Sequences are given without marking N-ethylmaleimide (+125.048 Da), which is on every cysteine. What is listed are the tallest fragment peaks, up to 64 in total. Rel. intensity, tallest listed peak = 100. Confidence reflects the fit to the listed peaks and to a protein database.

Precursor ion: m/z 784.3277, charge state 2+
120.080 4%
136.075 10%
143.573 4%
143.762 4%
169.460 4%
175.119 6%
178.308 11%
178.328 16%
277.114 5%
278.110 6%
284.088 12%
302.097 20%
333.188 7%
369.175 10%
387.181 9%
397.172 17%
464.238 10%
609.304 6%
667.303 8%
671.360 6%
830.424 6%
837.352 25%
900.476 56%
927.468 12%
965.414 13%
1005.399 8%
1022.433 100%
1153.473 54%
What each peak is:
120.080  F immonium
175.119  y1
284.088  b3-H2O
302.097  b3
333.188  y3
397.172  b4-H2O
609.304  y5
837.352  y6
965.414  y7
1005.399  y8-NH3
1022.433  y8
1153.473  y9
Suggested sequence: EGDLMGQCFEASR
Conf.: high
Other possibilities: -
Mods: only the fixed ones | Formula: C64H98N18O24S2 | Theoretical neutral mass: 1566.6443 Da | Precursor error: -2.2 ppm | Cleavages seen: 8 of 12 | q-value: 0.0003 | Measured neutral mass: 1566.641 Da

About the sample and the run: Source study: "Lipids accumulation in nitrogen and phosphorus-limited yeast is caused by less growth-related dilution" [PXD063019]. The study's record names Yarrowia lipolytica and Rhodotorula toruloides. Conditions of this sample: strain: IFO0880; material: cells; method: label-free data-dependent acquisition, Orbitrap Fusion Lumos. Digestion protease: trypsin. Fragmentation mode: HCD.